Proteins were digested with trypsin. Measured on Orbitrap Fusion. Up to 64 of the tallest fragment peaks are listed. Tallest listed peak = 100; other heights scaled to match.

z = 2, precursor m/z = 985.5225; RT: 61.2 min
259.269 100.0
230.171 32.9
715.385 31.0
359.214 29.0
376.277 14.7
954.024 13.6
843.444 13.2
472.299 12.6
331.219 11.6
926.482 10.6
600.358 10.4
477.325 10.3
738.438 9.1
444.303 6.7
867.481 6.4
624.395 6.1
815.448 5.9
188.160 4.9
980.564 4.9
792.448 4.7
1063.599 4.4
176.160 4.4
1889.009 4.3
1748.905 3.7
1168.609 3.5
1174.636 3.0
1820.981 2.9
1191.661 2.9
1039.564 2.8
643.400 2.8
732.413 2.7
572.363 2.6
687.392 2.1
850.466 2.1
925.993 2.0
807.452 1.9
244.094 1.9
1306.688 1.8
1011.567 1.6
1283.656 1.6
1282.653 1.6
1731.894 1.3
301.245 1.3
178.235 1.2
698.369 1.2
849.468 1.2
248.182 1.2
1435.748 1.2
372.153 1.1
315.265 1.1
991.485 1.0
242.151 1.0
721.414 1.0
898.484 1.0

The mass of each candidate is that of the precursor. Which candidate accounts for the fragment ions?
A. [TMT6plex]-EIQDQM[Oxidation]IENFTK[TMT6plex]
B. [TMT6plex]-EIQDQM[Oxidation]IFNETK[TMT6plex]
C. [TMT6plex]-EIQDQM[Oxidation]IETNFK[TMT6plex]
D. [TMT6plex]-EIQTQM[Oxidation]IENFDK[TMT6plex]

Best fit: A

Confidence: 0.99
Assigned peaks: 230.171 intact tag, 715.385 b4, 359.214 b1, 376.277 y1, 843.444 b5, 472.299 b2, 331.219 a1, 926.482 b6-CH4SO, 600.358 b3, 477.325 y2, 738.438 y4, 444.303 a2, 867.481 y5, 624.395 y3, 815.448 a5, 980.564 y6, 1063.599 y7-CH4SO, 1168.609 b8-CH4SO, 1191.661 y8-CH4SO, 1039.564 b7-CH4SO, 572.363 a3, 687.392 a4, 244.094 internal-QD, 1306.688 y9-CH4SO, 1283.656 b9-CH4SO 13C, 1282.653 b9-CH4SO, 849.468 y5-H2O, 372.153 internal-QDQ, 242.151 internal-IQ, 721.414 y4-NH3